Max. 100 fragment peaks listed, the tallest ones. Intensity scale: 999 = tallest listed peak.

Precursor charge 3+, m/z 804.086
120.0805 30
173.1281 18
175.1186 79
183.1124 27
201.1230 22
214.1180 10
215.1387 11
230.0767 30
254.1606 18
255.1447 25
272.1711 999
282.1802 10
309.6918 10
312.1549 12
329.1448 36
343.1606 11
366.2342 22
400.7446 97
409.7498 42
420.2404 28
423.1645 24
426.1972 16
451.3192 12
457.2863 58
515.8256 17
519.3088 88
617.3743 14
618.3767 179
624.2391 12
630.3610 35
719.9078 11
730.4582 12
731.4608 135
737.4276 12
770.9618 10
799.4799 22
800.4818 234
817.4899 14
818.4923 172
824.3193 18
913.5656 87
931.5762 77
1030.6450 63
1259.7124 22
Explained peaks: 175.1186 y1 | 272.1711 y2 | 423.1645 y3 | 624.2391 y5 | 824.3193 y7 | 420.2404 b1 | 519.3088 b2 | 618.3767 b3 | 731.4608 b4 | 818.4923 b5 | 931.5762 b6 | 1030.6450 b7 | 1259.7124 b9 | 254.1606 y2-H2O | 255.1447 y2-NH3 | 800.4818 b5-H2O | 913.5656 b6-H2O | 173.1281 int. LS-CO | 183.1124 int. LS-H2O | 201.1230 int. LS | 214.1180 int. VN | 215.1387 int. LT | 230.0767 int. ND | 329.1448 int. VND | 343.1606 int. NDL
First choice: [TMTpro]-DVVLSIVNDLTIAESNC[Trioxidation]PR
Estimated confidence: highly likely, 90%
Chemical formula: C95[13C]7H173N25[15N]2O37S; Monoisotopic mass: 2409.2382 Da; Intensity explained: 84%; Backbone bonds with an ion: 13 of 18; Order taken from the database: N8-D9, L10-I12, A13-E14, S15-N16

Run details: Organism: Homo sapiens. Enzyme: trypsin. Setup: Orbitrap Exploris 480, HCD.